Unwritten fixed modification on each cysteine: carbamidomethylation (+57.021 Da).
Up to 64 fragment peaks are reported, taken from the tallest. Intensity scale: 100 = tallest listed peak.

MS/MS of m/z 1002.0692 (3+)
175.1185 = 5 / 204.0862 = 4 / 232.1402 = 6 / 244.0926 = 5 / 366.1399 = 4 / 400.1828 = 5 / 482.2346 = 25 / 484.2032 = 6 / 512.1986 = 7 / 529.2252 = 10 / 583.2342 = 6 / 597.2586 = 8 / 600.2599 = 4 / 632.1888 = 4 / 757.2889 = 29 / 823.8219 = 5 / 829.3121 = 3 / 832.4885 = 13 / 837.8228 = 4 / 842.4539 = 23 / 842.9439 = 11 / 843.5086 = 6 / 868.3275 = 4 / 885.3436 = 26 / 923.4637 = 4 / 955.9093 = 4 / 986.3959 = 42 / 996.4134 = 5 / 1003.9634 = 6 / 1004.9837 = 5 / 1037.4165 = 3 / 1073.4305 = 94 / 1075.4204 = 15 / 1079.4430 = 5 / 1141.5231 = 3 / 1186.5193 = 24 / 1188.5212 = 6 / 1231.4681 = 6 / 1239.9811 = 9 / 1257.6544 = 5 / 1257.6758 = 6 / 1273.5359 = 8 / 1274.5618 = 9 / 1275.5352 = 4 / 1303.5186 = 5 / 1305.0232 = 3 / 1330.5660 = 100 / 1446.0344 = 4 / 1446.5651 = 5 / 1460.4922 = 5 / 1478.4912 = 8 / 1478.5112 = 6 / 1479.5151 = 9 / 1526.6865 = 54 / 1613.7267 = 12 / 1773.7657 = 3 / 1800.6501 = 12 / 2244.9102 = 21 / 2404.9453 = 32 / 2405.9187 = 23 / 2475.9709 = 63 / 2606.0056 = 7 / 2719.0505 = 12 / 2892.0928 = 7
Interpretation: LGN(deam)NEACSSCHCSPVGSLSTQCDSYGR 75%; or LGNN(deam)EACSSCHCSPVGSLSTQCDSYGR 25%
The fragments leave the site open.
Species: Homo sapiens
Ion assignments (best match):
1330.57,y12
1073.43,y9
2475.97,y22
1526.69,y14
986.40,y8
2404.95,y21
757.29,y6
885.34,y7
482.23,y4
1186.52,y10
2244.91,y20
2719.05,y24
1613.73,y15
1800.65,b17-H2O
529.23,b5
1479.52,b13 iso1
1273.54,y11
597.26,y5
512.20,b5-NH3
583.23,b6-NH3
1478.51,b13
232.14,y2
1079.44,y19 2+
175.12,y1
400.18,b4
244.09,internal NE
1460.49,b13-H2O
868.33,y7-NH3
1446.03,y26 2+
600.26,b6
955.91,y17 2+
837.82,b15 2+
1773.77,y16
829.31,b8-H2O

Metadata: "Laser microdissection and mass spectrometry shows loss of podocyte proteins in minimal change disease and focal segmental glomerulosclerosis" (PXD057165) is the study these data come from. Organism(s): Homo sapiens. Sample conditions: material: kidney glomeruli (laser-microdissected, FFPE biopsy); clinical group: primary focal segmental glomerulosclerosis. Protein cleavage by trypsin. The instrument used was Q Exactive.